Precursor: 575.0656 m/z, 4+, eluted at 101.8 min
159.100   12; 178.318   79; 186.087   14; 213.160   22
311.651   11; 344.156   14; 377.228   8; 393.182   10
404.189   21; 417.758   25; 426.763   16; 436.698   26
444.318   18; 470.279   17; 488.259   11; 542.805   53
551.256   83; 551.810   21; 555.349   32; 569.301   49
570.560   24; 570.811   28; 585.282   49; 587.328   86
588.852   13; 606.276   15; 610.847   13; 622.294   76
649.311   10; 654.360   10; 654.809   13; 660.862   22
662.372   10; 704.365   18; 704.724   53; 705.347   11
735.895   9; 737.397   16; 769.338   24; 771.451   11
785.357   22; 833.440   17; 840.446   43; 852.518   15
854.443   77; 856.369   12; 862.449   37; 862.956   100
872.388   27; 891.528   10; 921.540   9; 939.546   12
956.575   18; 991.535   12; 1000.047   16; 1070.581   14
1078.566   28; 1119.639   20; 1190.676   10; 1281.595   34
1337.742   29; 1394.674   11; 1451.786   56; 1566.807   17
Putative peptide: ANPKPFVGYSDITALHLAINR
Match probability: 90%
Runners-up: none
Modifications: none
Calculated monoisotopic mass: 2296.2328 Da
Bond coverage: 9 of 20
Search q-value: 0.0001
Observed mass: 2296.233 Da
Annotated peaks:
  704.724 y19+++
  570.811 prec-NH3++++
  1078.566 c10
  570.560 prec-H2O++++
  704.365 c13++
  1000.047 z18++
  737.397 z20+++
  186.087 b2
  1070.581 c20++
  610.847 z11++
  159.100 z1
  991.535 c9
  771.451 c7
  891.528 z8
  654.360 z12++
  662.372 y12++
  735.895 z13++
Probable second peptide in the scan: VITLQPTVSYAFNDR/3 at m/z 575.31, with b2 213.160, y3 404.189, y4 551.256, b5 555.349, y5 622.294, y6 785.357, b8 852.518, y7 872.388, b9 939.546

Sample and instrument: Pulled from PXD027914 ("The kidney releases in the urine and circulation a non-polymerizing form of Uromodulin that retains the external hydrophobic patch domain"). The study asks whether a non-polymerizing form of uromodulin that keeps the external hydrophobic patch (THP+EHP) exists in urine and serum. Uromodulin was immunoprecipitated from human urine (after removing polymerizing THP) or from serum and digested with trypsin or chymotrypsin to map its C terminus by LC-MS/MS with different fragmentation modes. The sample: organism: Homo sapiens; method: Orbitrap Fusion Lumos, trypsin digest, EThcD. Protein digestion was performed with trypsin. Fragment ions were generated by EThcD.